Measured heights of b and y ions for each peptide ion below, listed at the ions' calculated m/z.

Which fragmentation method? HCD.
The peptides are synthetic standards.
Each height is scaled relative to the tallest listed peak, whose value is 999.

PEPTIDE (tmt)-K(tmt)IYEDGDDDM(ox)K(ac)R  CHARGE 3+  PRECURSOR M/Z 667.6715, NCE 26
- (554.326,999) b5++
- (755.377,509) b9++
- (640.350,490) b7++
- (697.864,420) b8++
- (492.260,240) y3
- (496.813,200) b4++
- (894.362,160) y7
- (432.291,140) b3++
- (607.287,130) y4
- (350.760,120) b2++
- (175.119,100) y1
- (722.314,90) y5
- (294.218,80) b1++
- (828.895,50) b10++
- (582.837,40) b6++
- (913.948,40) b11++
- (1009.389,40) y8
- (345.224,30) y2
- (587.428,20) b1
- (1301.495,20) y10
- (1138.432,10) y9

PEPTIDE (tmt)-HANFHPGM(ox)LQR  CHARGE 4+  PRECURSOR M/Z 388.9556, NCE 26
- (359.189,999) y6++
- (699.378,909) b4
- (418.722,549) b5++
- (367.229,440) b1
- (552.309,350) b3
- (620.318,330) y5
- (276.658,270) b3++
- (184.118,230) b1++
- (330.842,230) b7+++
- (416.262,230) y3
- (717.371,220) y6
- (303.178,180) y2
- (175.119,170) y1
- (350.192,130) b4++
- (563.297,120) y4
- (438.266,90) b2
- (569.277,90) b8++
- (379.854,80) b8+++
- (495.759,80) b7++
- (279.484,60) b5+++
- (427.719,60) y7++
- (558.274,50) y9++
- (593.793,40) y10++
- (501.253,30) y8++
- (836.436,30) b5
- (219.637,20) b2++
- (208.634,10) y3++

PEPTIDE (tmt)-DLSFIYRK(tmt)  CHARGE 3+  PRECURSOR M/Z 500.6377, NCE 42
- (545.313,999) b3
- (692.382,939) b4
- (376.276,819) y1
- (578.358,679) y7++
- (345.197,500) b1
- (458.281,340) b2
- (805.466,290) b5
- (562.819,100) b7++
- (968.529,80) b6
- (478.300,60) y5++
- (808.524,60) y4
- (266.692,50) y2++
- (521.816,50) y6++

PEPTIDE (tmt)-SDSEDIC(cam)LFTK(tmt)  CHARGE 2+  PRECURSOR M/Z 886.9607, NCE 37
- (763.331,999) b5
- (376.276,789) y1
- (432.229,440) b2
- (1036.445,380) b7
- (477.323,360) y2
- (624.392,270) y3
- (876.415,240) b6
- (897.507,220) y5
- (317.202,190) b1
- (1149.530,190) b8
- (737.476,170) y4
- (1010.591,170) y6
- (648.304,160) b4
- (519.261,110) b3
- (1341.692,100) y9
- (1296.598,90) b9
- (1125.618,60) y7

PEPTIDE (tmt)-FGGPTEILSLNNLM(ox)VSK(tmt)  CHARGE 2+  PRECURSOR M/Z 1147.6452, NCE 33
- (463.308,999) y2
- (818.425,768) b6
- (376.276,692) y1
- (377.239,615) b1
- (931.509,538) b7
- (1044.593,538) b8
- (491.282,461) b3
- (562.376,461) y3
- (434.260,384) b2
- (1131.625,230) b9
- (689.382,154) b5
- (709.412,154) y4
- (1050.582,154) y7
- (1244.709,154) b10
- (1250.698,154) y9
- (822.496,77) y5
- (936.539,77) y6
- (1358.752,77) b11
- (1363.782,77) y10